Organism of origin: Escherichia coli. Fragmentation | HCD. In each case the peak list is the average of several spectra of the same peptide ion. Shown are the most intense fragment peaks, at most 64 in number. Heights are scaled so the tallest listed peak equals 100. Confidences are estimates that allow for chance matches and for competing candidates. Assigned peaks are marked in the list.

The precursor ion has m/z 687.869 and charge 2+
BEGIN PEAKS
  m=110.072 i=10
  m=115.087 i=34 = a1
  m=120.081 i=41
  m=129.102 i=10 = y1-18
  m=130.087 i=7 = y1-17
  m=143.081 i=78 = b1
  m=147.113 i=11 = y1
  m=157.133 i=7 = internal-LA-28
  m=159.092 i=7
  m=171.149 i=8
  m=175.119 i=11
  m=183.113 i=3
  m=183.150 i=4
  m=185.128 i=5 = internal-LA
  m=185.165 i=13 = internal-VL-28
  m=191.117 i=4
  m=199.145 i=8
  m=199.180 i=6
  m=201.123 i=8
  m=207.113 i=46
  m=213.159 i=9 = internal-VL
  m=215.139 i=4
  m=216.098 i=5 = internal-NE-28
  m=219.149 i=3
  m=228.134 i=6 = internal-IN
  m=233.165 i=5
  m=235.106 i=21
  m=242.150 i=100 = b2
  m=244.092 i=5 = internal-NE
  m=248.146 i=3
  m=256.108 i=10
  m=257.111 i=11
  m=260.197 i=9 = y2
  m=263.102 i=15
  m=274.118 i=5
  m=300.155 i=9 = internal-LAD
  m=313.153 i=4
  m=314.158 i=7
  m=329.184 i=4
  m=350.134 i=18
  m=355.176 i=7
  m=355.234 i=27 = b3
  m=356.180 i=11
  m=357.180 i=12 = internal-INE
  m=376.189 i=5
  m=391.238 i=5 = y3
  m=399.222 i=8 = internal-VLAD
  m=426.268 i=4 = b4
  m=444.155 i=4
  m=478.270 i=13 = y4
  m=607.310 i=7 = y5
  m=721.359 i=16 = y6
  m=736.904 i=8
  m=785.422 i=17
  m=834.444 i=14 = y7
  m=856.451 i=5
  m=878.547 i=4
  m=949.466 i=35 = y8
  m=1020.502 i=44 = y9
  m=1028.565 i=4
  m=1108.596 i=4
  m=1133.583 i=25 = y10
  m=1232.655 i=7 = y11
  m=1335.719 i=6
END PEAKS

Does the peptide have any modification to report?
Yes, the peptide bears carbamylation on the N-terminus.

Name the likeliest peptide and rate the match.
[Carbamyl]-VVLADINESMLK
ID confidence: 0.99

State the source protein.
Ubiquinone/menaquinone biosynthesis C-methyltransferase UbiE (ubiE, P0A887), residues 91 to 102.

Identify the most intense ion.
That's b2 at m/z 242.150, in other words the first 2 residues (VV), charge 1+.

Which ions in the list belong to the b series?
b1, b2, b3 and b4.